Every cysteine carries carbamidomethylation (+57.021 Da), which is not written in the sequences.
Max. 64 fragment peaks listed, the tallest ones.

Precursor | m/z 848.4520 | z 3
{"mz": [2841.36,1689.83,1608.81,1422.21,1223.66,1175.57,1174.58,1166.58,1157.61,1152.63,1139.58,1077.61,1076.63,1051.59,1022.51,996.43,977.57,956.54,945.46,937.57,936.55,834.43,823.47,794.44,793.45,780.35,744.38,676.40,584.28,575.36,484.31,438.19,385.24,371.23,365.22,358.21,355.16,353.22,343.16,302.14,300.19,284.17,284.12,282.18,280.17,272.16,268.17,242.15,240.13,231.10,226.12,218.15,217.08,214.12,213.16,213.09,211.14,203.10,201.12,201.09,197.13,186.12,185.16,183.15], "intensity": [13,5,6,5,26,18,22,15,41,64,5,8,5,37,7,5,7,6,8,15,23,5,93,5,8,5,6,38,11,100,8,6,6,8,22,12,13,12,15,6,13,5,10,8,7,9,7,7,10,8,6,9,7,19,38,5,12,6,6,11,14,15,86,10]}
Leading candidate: LVSALQDKTSNYATDIFTPLFAK (prob. 0.99)
Formula: C117H183N27O36; Calculated monoisotopic mass: 2542.3319 Da; Error: +0.9 ppm; Share of listed intensity explained: 66%; Backbone bonds with an ion: 15 of 22; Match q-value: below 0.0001; Protein's organism: Sordaria macrospora
Annotated peaks: int PL-CO 183.15, a2 185.16, y2-NH3 201.12, int PL 211.14, b2 213.16, int TD 217.08, y2 218.15, int LQ 242.15, int SAL 272.16, b3-H2O 282.18, b3 300.19, b4-H2O 353.22, int PLF 358.21, y3 365.22, b4 371.23, b5 484.31, y5 575.36, y6 676.40, y7 823.47, y8 936.55, b9 956.54, y9 1051.59, y10 1152.63, b11 1157.61, y11 1223.66

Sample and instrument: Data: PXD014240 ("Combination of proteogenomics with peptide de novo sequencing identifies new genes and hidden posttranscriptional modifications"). The biological source of the sample is Sordaria macrospora. Conditions of this sample: strain: R19027 (wild type); genotype: wild type; genome: PRJNA391581; material: mycelium; time: 7 days; medium: BMM liquid medium; method: trypsin digestion, pH 8. Enzyme: trypsin.